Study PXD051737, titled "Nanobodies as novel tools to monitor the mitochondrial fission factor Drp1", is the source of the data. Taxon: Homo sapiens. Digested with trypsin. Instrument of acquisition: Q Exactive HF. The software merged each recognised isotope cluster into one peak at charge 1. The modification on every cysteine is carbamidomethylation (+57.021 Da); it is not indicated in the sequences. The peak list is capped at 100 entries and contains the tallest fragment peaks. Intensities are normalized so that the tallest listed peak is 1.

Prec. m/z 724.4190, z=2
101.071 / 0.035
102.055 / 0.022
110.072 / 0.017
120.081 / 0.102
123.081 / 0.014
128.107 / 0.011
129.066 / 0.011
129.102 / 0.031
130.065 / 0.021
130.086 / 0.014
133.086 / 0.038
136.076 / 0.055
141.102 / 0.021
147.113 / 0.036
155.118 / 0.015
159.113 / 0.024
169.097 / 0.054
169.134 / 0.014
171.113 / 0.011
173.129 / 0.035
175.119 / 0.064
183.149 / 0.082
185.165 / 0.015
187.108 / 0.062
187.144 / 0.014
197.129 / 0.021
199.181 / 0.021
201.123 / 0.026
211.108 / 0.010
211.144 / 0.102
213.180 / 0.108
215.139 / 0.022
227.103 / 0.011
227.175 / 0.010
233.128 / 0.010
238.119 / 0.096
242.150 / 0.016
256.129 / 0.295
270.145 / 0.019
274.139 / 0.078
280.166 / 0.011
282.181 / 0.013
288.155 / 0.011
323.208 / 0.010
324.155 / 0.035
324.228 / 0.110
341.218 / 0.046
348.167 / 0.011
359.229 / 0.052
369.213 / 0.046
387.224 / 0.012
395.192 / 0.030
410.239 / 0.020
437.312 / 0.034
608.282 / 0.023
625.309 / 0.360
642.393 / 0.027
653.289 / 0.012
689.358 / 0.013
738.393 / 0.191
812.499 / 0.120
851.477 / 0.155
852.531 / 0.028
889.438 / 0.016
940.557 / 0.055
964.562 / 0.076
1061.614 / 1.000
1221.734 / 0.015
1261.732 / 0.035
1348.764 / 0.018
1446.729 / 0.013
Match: VSSLPLLLPYW(+3.99)R
P(correct): 0.90
Modifications: oxidation to kynurenine on W11 | Molecular formula: C70H110N16O17 | Precursor mass error: -0.0 ppm | Share of listed intensity explained: 72% | Bond coverage: 9 of 11 | Protein: Isoamyl acetate-hydrolyzing esterase 1 homolog (IAH1, Q2TAA2) | Position in protein: 220-231 | Stretches of unproven order: P9-W11
Peak identities: y1+ = 175.119, y4+ = 625.309, y5+ = 738.393, y6+ = 851.477, y7+ = 964.562, y8+ = 1061.614, y10+ = 1261.732, y11+ = 1348.764, b2+ = 187.108, b3+ = 274.139, b4+ = 387.224, y2-NH3+ = 348.167, y4-NH3+ = 608.282, b2-H2O+ = 169.097, b3-H2O+ = 256.129, b4-H2O+ = 369.213, a2+ = 159.113, a4+ = 359.229, internal SL-CO = 173.129, internal LP-CO = 183.149, internal LL-CO = 199.181, internal SL = 201.123, internal LP = 211.144, internal LL = 227.175, internal SSL-H2O = 270.145, internal SSL = 288.155, internal LPL = 324.228, internal LPLL = 437.312, immonium Y = 136.076